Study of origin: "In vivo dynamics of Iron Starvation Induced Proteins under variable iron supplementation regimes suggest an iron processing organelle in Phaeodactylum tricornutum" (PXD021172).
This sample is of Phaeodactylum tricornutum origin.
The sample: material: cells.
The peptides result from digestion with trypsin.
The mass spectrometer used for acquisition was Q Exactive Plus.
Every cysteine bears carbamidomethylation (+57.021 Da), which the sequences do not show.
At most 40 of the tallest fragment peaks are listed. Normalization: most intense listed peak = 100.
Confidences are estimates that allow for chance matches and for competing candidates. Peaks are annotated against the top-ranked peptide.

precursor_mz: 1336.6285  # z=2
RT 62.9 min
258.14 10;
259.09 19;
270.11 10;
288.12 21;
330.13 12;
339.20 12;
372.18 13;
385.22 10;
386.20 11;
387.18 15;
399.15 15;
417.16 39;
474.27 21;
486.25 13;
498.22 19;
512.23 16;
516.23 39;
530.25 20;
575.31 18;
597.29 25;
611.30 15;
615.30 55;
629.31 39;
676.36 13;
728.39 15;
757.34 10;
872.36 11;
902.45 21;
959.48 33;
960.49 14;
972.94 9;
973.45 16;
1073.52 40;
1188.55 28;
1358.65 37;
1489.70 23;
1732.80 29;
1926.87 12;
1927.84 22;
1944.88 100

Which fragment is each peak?
258.14 [y(2)-NH3+] | 259.09 [internal EE] | 270.11 [internal PDG] | 288.12 [internal SAE] | 330.13 [internal AEE] | 339.20 [b(4)-H2O+] | 372.18 [internal EEI] | 385.22 [y(3)-H2O+] | 386.20 [y(3)-NH3+] | 387.18 [internal VSAE] | 417.16 [internal SAEE] | 474.27 [y(4)+] | 486.25 [b(5)+] | 575.31 [y(5)+] | 597.29 [b(6)-H2O+] | 615.30 [b(6)+] | 676.36 [y(6)+] | 728.39 [b(7)+] | 902.45 [y(8)+] | 959.48 [y(9)+] | 972.94 [y(18)++] | 973.45 [y(18)++ iso1] | 1073.52 [y(10)+] | 1188.55 [y(11)+] | 1358.65 [y(13)+] | 1489.70 [y(14)+] | 1732.80 [y(16)+] | 1926.87 [y(18)-H2O+] | 1927.84 [y(18)-NH3+] | 1944.88 [y(18)+]

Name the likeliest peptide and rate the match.
VVSAEEIPDGWMGLDNGPETTAQQK
Reliability: 0.99

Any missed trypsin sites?
Missed cleavages: none.

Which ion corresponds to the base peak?
m/z 1944.88 = y(18)+; the last 18 residues (PDGWMGLDNGPETTAQQK), charge 1+.

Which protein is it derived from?
Phosphoglycerate kinase (PGK1, Q9M7P7), residues 324 to 348.

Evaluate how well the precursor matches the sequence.
The m/z should be 1336.6291 in theory, so the error is -0.4 ppm.